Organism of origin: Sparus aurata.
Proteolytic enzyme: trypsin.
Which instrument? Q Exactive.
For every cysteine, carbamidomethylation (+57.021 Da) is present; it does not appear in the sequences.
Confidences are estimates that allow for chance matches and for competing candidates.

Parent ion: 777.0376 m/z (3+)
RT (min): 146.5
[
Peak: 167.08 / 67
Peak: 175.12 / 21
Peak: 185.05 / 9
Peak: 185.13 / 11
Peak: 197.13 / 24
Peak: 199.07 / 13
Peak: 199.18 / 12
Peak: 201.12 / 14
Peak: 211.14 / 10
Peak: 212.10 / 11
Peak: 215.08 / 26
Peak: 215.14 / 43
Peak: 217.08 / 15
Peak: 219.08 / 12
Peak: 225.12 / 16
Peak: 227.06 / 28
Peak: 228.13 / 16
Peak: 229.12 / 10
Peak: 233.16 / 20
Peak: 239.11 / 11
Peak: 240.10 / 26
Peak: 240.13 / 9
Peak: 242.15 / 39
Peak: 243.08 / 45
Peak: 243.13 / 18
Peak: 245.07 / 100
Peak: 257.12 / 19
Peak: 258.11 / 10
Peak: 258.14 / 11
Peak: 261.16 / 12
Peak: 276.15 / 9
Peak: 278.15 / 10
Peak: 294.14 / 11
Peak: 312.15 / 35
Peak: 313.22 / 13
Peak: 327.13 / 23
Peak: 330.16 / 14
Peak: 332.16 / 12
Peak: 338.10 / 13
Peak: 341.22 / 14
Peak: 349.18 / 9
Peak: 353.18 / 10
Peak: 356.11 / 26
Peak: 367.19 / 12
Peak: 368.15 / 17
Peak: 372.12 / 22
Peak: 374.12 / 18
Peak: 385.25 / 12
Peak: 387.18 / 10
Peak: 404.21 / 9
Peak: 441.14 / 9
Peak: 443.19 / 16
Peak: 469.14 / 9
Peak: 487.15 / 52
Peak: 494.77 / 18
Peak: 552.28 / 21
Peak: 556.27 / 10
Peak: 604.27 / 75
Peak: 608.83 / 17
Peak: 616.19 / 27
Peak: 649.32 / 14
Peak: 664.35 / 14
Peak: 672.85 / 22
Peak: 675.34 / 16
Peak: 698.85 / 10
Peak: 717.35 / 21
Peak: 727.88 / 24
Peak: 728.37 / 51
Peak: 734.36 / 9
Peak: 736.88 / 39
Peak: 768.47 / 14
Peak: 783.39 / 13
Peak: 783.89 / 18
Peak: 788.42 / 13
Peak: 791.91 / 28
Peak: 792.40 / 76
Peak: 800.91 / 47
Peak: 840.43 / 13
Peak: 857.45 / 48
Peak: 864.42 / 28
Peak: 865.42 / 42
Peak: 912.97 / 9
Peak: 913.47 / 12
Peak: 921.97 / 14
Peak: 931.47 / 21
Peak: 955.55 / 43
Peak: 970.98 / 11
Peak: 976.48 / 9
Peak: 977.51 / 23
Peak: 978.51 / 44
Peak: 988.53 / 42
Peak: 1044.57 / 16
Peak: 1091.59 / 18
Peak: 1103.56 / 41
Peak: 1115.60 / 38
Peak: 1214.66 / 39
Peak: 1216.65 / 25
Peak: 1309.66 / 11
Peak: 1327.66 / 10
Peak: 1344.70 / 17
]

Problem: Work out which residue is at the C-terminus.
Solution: Lysine [K].

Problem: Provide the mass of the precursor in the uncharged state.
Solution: 2328.091 Da, i.e. (m/z − 1.00728) × 3.

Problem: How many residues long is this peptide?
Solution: 19 amino acid residues.

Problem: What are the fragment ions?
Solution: y2 +EK at 276.15 | y3 +Q at 404.21 | y5 +RD at 675.34 | y6 +L at 788.42 | y8 +SL at 988.53 | y8²⁺ at 494.77 | y9 +D at 1103.56 | y9²⁺ at 552.28 | y10 +I at 1216.65 | y10²⁺ at 608.83 | y11 +Q at 1344.70 | y11²⁺ at 672.85 | y12²⁺ +Q at 736.88 | y13²⁺ +Q at 800.91 | y14²⁺ +L at 857.45 | y15²⁺ +E at 921.97 | b2 +(pyro)-QM at 243.08 | b3 +E at 372.12 | b4 +D at 487.15 | b5 +E at 616.19 | y2-H2O at 258.14 | y3-NH3 at 387.18 | y11-NH3²⁺ at 664.35 | y12-H2O²⁺ at 727.88 | y12-NH3²⁺ at 728.37 | y13-H2O²⁺ at 791.91 | y13-NH3²⁺ at 792.40 | y15-H2O²⁺ at 912.97 | y16-NH3²⁺ at 970.98 | b4-H2O at 469.14 | a2 at 215.08 | int(EDE-H2O) at 356.11 | int(EDE) at 374.12 | y15-H2O²⁺ iso1 at 913.47

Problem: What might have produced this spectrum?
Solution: (pyro)-QMEDELQQQIDSLLRDQEK
Chance of being right: 99%